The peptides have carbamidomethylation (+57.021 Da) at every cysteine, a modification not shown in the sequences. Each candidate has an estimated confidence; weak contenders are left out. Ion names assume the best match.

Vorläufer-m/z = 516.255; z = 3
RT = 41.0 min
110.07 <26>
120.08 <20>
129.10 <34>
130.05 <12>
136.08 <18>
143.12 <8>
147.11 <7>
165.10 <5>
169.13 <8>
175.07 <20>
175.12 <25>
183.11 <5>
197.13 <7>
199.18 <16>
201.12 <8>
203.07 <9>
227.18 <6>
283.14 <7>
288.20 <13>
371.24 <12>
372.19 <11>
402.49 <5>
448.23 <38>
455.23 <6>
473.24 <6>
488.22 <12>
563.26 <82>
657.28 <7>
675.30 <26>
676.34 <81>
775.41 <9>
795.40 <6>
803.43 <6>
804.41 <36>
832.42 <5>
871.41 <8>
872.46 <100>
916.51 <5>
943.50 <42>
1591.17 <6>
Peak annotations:
* 175.12 = y1 +R
* 288.20 = y2 +L
* 448.23 = y3 +C
* 563.26 = y4 +D
* 676.34 = y5 +I
* 775.41 = y6 +V
* 872.46 = y7 +P
* 943.50 = y8 +A
* 203.07 = b2 +DS
* 675.30 = b7
* 871.41 = b9 +PV
* 657.28 = b7-H2O
* 175.07 = a2
* 169.13 = internal-PV-CO
* 197.13 = internal-PV
* 372.19 = internal-DGKA
First choice: DSTDGKAPVIDCLR
Reliability: 0.99
Next best: none in contention
Molecular formula: C63H107N19O24S
Calculated monoisotopic mass: 1545.7457 Da
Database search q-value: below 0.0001
Neutral mass: 1545.743 Da

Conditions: Organism(s): Schistosoma mansoni. Sample details: material: esophageal fragment of adult worm; time: adult, 45 days after mouse infection. Proteins were cut into peptides with trypsin. Data acquired on Q Exactive HF.